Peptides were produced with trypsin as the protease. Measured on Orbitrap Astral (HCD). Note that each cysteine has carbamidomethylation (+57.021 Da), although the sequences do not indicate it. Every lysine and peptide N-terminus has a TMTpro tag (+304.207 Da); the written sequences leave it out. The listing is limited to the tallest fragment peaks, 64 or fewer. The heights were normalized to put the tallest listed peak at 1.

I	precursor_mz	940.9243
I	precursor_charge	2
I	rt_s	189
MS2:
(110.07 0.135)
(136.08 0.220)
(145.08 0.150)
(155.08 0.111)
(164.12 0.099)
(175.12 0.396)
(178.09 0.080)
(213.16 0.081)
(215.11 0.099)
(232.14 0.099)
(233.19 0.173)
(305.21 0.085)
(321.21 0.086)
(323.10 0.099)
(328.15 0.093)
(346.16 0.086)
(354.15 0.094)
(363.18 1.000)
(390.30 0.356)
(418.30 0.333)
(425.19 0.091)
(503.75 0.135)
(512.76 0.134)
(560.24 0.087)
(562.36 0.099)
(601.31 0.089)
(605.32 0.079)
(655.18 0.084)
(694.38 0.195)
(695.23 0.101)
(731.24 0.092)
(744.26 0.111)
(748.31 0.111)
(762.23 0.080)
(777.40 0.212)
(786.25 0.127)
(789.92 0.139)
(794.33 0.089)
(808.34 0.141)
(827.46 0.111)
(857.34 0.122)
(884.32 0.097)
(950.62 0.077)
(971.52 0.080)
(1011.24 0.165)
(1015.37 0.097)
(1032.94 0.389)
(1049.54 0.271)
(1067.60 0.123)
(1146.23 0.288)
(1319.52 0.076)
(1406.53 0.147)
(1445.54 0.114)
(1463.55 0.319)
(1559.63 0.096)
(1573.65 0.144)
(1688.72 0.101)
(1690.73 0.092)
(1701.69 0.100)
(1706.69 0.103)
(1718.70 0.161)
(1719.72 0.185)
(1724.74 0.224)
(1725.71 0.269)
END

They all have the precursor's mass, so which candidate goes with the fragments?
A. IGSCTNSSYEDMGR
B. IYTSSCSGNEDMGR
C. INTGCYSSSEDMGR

Answer: A
Per candidate, the matched b and y ions number 9 for A, 5 for B and 5 for C.

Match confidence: 99%
Peak identities:
ion	m/z
imm Y	136.08
y1	175.12
y2-NH3	215.11
y2	232.14
cleaved tag	305.21
y3-NH3	346.16
y3	363.18
a1	390.30
b1	418.30
b3	562.36
y7	857.34
y11	1319.52
y12	1406.53
y13-H2O	1445.54
y13	1463.55
b13-H2O	1688.72